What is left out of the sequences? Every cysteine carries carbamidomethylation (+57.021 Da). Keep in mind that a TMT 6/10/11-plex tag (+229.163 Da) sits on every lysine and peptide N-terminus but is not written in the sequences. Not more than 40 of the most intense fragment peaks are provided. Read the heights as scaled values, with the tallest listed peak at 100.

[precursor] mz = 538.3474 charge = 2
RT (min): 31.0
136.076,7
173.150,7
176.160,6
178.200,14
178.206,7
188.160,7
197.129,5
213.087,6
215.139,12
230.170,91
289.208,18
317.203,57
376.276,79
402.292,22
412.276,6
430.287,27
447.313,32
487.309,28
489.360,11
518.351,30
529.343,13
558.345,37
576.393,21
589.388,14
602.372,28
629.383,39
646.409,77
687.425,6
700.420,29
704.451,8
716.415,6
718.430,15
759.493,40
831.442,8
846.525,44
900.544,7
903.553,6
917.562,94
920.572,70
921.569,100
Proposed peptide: SIGAAAK - firm, 99%
Mods: only the fixed ones | Monoisotopic mass: 1074.6803 Da | Error: -0.0 ppm | Explained intensity: 56% | Backbone bonds with an ion: 6 of 6 | Protein match: Heat shock 70 kDa protein 4 (Hspa4, Q61316) | Organism: Mus musculus | Neutral mass: 1074.680 Da | Residues whose order the peaks leave open: none
What each peak is:
  230.170 intact tag
  376.276 y1+
  646.409 y5+
  317.203 b1+
  759.493 y6+
  629.383 b5+
  558.345 b4+
  447.313 y2+
  518.351 y3+
  700.420 b6+
  487.309 b3+
  430.287 b2+
  402.292 a2+
  289.208 a1+
  589.388 y4+
  529.343 parent-H2O++
  412.276 b2-H2O+

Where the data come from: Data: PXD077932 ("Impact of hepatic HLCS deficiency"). Organism of origin: Mus musculus. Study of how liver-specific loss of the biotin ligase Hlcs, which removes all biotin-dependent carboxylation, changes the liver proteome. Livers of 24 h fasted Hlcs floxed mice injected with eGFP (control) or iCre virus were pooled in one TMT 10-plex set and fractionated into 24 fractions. Protein cleavage by trypsin. Note that the data were acquired on Orbitrap Fusion Lumos with HCD fragmentation.